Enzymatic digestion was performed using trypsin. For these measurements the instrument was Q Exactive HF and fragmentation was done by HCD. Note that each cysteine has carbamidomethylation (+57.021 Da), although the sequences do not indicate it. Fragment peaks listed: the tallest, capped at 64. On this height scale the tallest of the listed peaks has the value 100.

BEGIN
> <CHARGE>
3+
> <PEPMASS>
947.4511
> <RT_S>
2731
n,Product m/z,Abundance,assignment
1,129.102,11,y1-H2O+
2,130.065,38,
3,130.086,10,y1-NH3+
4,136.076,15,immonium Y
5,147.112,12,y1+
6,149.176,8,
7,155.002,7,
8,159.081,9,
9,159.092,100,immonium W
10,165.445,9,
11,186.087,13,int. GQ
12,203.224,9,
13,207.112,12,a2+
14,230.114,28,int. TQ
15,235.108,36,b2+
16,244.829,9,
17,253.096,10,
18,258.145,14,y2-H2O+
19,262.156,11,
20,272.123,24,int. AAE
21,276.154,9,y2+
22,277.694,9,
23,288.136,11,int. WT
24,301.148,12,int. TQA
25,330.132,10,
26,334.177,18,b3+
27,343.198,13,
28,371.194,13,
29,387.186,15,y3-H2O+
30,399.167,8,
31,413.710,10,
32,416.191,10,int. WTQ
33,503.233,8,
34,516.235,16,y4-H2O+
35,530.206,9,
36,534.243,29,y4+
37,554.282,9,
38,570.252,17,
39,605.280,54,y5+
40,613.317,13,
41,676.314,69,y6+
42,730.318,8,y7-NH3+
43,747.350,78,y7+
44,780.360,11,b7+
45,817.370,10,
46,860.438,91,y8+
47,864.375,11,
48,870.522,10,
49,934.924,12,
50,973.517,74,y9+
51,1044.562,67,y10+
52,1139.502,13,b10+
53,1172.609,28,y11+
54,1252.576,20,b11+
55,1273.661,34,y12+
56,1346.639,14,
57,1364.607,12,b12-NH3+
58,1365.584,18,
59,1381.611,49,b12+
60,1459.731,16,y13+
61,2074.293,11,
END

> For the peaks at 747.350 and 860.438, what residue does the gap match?
The residue mass of leucine or isoleucine (L/I) is 113.084, which matches the gap of 113.088.

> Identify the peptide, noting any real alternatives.
YAVGQFNMNNLEWTQAILAAAEEEK (confidence 90%)